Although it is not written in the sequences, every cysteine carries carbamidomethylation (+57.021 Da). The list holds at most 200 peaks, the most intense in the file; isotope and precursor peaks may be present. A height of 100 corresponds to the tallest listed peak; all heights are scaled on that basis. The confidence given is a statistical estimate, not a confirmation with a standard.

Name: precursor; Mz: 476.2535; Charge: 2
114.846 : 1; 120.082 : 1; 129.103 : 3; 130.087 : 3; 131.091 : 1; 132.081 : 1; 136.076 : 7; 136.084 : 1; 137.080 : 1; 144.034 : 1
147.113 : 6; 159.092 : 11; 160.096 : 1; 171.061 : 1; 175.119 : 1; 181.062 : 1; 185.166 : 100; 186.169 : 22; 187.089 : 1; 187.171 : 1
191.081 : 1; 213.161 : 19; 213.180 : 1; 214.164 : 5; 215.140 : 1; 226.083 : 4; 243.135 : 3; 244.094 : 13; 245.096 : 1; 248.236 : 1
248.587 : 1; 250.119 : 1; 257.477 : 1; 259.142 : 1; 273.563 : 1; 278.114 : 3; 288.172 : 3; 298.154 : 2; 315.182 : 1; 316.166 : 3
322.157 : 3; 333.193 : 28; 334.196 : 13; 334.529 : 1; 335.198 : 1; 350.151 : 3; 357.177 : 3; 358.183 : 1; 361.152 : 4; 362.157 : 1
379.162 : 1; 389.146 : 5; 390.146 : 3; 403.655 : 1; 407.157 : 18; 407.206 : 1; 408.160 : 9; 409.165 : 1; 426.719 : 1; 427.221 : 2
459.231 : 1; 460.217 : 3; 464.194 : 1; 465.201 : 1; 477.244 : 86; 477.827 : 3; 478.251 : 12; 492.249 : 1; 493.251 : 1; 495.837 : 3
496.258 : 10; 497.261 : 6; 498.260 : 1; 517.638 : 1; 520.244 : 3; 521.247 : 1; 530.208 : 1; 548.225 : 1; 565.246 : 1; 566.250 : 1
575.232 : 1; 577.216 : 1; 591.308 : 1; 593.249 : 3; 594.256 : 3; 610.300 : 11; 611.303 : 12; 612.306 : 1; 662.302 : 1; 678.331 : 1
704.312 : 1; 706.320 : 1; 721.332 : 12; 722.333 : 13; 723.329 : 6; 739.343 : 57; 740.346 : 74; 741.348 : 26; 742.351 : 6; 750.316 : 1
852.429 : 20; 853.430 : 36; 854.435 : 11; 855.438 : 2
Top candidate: VIENYWK (0.99)
Molecular formula: C46H66N10O12 | Calculated monoisotopic mass: 950.4862 Da | Precursor error: +6.6 ppm | Matched intensity: 57% | Protein match: Serine/threonine-protein phosphatase 4 regulatory subunit 3A (PPP4R3A, Q6IN85)
Assignments:
y1-H2O: 129.103
y1-NH3: 130.087
y1-NH3 isotope: 131.091
imm(Y): 136.076
imm(Y) isotope: 137.080
y1: 147.113
imm(W): 159.092
imm(W) isotope: 160.096
a2: 185.166
a2 isotope: 186.169
a2 2nd isotope: 187.171
b2: 213.161
b2 isotope: 214.164
internal IE-CO: 215.140
internal EN-H2O: 226.083
internal IE: 243.135
internal EN: 244.094
internal EN isotope: 245.096
internal NY-CO: 250.119
internal NY: 278.114
y2-H2O: 315.182
y2-NH3: 316.166
internal YW-CO: 322.157
y2: 333.193
y2 isotope: 334.196
y2 2nd isotope: 335.198
internal YW: 350.151
internal IEN: 357.177
internal IEN isotope: 358.183
internal ENY-H2O: 389.146
internal ENY-H2O isotope: 390.146
internal ENY: 407.157
internal ENY isotope: 408.160
internal ENY 2nd isotope: 409.165
y6++: 426.719
internal NYW: 464.194
y3-H2O: 478.251
y3: 496.258
y3 isotope: 497.261
y3 2nd isotope: 498.260
internal IENY: 520.244
internal IENY isotope: 521.247
y4: 610.300
y5-H2O: 721.332
y5: 739.343
y6: 852.429

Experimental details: The sample under study is from Homo sapiens. Fragmentation = HCD.